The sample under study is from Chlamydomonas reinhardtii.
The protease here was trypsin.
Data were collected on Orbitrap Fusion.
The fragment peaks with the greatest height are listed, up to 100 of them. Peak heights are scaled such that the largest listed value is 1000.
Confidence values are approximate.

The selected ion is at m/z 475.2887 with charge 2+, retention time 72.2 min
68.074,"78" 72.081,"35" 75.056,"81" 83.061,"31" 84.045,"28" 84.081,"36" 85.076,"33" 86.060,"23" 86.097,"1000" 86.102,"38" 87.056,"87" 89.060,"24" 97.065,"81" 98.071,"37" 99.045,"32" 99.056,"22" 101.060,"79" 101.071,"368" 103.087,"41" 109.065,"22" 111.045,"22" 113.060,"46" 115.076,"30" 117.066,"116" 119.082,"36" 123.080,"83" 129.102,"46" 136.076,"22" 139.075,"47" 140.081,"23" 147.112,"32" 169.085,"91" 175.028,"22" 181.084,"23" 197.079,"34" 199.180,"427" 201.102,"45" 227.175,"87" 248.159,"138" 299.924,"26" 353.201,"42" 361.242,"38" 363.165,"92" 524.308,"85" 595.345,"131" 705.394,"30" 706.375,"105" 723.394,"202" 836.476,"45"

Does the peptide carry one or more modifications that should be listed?
No modifications to list.

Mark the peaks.
147.112 [y1 +K] | 248.159 [y2 +T] | 361.242 [y3 +L] | 524.308 [y4 +Y] | 595.345 [y5 +A] | 723.394 [y6 +Q] | 836.476 [y7 +L] | 227.175 [b2 +LL] | 129.102 [y1-H2O] | 705.394 [y6-H2O] | 706.375 [y6-NH3] | 353.201 [y6-H2O^2+] | 199.180 [a2] | 363.165 [internal QAY] | 84.045 [imm. Q-NH3] | 84.081 [imm. K-NH3] | 86.097 [imm. L/I] | 101.071 [imm. Q] | 136.076 [imm. Y]

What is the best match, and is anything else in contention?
{"LLQAYLTK": "99%"}